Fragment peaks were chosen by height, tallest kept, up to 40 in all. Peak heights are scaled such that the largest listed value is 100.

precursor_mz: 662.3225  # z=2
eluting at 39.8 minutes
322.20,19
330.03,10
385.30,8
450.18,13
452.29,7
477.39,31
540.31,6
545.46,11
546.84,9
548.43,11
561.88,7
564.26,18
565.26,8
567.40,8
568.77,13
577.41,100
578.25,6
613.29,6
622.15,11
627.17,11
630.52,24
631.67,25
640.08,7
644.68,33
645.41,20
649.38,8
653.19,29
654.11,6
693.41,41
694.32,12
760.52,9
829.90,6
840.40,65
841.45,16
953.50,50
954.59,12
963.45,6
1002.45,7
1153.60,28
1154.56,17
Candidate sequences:
1. AVGE[Methyl]LM[Oxidation]ENQFR (probable, 90%)
Modifications: methylation on E4 and oxidation on M6; Monoisotopic mass: 1322.6289 Da; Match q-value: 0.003; Order not shown by the fragments: G3-E4, F10-R11
Marked peaks:
322.20,19 "y2"
330.03,10 "?"
385.30,8 "?"
450.18,13 "y3"
452.29,7 "?"
477.39,31 "y7 2+"
540.31,6 "?"
545.46,11 "?"
546.84,9 "?"
548.43,11 "?"
561.88,7 "?"
564.26,18 "y4"
565.26,8 "y4 13C"
567.40,8 "?"
568.77,13 "?"
577.41,100 "y9 2+"
578.25,6 "?"
613.29,6 "b6-H2O"
622.15,11 "?"
627.17,11 "y10 2+"
630.52,24 "?"
631.67,25 "?"
640.08,7 "?"
644.68,33 "?"
645.41,20 "?"
649.38,8 "?"
653.19,29 "precursor-H2O 2+"
654.11,6 "?"
693.41,41 "y5"
694.32,12 "y5 13C"
760.52,9 "b7"
829.90,6 "?"
840.40,65 "y6"
841.45,16 "y6 13C"
953.50,50 "y7"
954.59,12 "y7 13C"
963.45,6 "?"
1002.45,7 "b9"
1153.60,28 "y9"
1154.56,17 "y9 13C"

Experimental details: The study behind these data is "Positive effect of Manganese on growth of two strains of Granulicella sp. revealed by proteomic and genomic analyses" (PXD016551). The specimen is from Granulicella sp. Cells bead-beaten in TE buffer, cytosolic proteins separated by SDS-PAGE, lanes cut into 10 slices, in-gel trypsin digestion; EASY-nLC II 76 min gradient, LTQ Orbitrap Velos, data-dependent top-20 CID, positive mode. Recorded for this sample: strain: WH15; genome: CP042596; material: cells (cytosolic protein extract); time: day 4 of growth; medium: PSYL5 medium. The proteins were cleaved with trypsin. Note that the data were acquired on LTQ Orbitrap Velos with CID fragmentation. Fragment m/z values are accurate only to about 0.5.